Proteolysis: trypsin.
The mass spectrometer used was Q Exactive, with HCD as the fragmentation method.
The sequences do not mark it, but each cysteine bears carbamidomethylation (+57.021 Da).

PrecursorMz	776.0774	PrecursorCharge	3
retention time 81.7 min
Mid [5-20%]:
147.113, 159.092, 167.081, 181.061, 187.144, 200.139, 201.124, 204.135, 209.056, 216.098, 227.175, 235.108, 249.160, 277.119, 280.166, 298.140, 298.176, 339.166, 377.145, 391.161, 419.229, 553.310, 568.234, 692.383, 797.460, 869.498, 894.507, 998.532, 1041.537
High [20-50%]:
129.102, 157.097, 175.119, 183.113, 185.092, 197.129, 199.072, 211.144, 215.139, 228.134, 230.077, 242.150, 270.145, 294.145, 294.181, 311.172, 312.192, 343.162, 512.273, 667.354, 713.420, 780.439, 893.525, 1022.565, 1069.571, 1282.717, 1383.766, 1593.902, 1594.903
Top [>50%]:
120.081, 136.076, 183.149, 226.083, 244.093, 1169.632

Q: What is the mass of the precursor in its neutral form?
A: 2325.210 Da, from (m/z − 1.00728) × 3.

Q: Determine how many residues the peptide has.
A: 19 residues long.

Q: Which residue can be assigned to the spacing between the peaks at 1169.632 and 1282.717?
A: The peaks are 113.085 apart, matching leucine or isoleucine (L/I) with residue mass 113.084.

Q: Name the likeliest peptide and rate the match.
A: ENLNDFPITLFELLNSYRK
Match confidence: near certain

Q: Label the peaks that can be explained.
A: {"immonium F": 120.081, "y1-H2O": 129.102, "immonium Y": 136.076, "y1": 147.113, "internal PI-CO": 183.149, "internal IT-CO": 187.144, "internal IT-H2O": 197.129, "internal NL-CO": 200.139, "internal PI": 211.144, "internal IT": 215.139, "a2": 216.098, "b2-H2O": 226.083, "internal LL": 227.175, "internal NL": 228.134, "internal ND": 230.077, "b2": 244.093, "internal FE": 277.119, "internal PIT-H2O": 294.181, "internal PIT": 312.192, "b3-H2O": 339.166, "internal LND": 343.162, "internal NDF": 377.145, "y4": 553.310, "b5-H2O": 568.234, "y5": 667.354, "y11++": 692.383, "y6": 780.439, "y13++": 797.460, "y7": 893.525, "y8": 1022.565, "y9": 1169.632, "y10": 1282.717, "y11": 1383.766, "y13": 1593.902, "y13 isotope": 1594.903}

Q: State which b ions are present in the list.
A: b2.

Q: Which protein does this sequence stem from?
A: ABC transporter, ATP-binding protein (TDE_2561, Q73K04), residues 75 to 93.